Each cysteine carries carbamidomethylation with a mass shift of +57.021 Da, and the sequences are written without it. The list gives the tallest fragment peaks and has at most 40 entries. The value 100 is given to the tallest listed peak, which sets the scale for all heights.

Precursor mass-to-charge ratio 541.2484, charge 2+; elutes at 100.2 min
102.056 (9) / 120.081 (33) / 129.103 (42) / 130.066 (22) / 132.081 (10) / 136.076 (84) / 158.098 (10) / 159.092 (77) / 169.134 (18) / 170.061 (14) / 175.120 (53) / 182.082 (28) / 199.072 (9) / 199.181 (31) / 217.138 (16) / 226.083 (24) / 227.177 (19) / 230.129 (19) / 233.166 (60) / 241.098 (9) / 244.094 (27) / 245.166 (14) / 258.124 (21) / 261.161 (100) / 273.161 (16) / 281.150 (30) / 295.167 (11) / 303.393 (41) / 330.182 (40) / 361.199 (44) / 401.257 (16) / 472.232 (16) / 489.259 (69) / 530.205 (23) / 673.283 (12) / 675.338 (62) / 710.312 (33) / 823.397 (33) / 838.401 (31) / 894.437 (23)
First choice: ENYWQWR - firm
PTMs: none; Molecular formula: C51H64N14O13; Precursor error: +4.2 ppm; Matched intensity: 40%; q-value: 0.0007; Order not shown by the fragments: E1-N2
Assignments:
mz,ion
136.076,Imm-Y
159.092,Imm-W
489.259,y(3)
675.338,y(4)
175.120,y(1)
361.199,y(2)
838.401,y(5)
244.094,b(2)
226.083,b(2)-H2O
472.232,y(3)-NH3
102.056,a(1)

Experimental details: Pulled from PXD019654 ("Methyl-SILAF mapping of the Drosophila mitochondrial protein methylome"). Material from Drosophila melanogaster was analysed. Proteins were digested with trypsin. The fragments were produced by HCD.